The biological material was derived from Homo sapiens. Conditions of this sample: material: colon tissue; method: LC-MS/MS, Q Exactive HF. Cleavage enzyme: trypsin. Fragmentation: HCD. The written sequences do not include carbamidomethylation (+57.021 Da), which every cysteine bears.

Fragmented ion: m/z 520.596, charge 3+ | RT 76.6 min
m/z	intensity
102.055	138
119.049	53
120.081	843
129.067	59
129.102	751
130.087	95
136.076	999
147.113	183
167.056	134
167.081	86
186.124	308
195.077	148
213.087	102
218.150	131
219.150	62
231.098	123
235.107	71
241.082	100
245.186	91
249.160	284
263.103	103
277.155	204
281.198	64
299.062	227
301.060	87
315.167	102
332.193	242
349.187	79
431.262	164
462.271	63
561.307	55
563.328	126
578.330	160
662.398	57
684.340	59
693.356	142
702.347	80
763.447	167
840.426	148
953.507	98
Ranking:
  EEYGKLFDFVNAK, probability 0.99
Mods: none
Theoretical neutral mass: 1558.7668 Da
Explained intensity: 72%
Source protein: FACT complex subunit SSRP1 (SSRP1, Q08945)
Protein positions: 409-421
Species: Homo sapiens
Measured neutral mass: 1558.766 Da
Order not fixed by the main ion series: E1-K5
Annotation:
- a1, 102.055
- Imm-F, 120.081
- y1-H2O, 129.102
- y1-NH3, 130.087
- Imm-Y, 136.076
- y1, 147.113
- internal GK, 186.124
- y2, 218.150
- a2, 231.098
- internal FD-CO, 235.107
- b2-H2O, 241.082
- internal FD, 263.103
- y3-NH3, 315.167
- y3, 332.193
- internal YGK, 349.187
- y4, 431.262
- internal YGKL, 462.271
- y5-NH3, 561.307
- y5, 578.330
- y6, 693.356
- b6-H2O, 702.347
- y7, 840.426
- y8, 953.507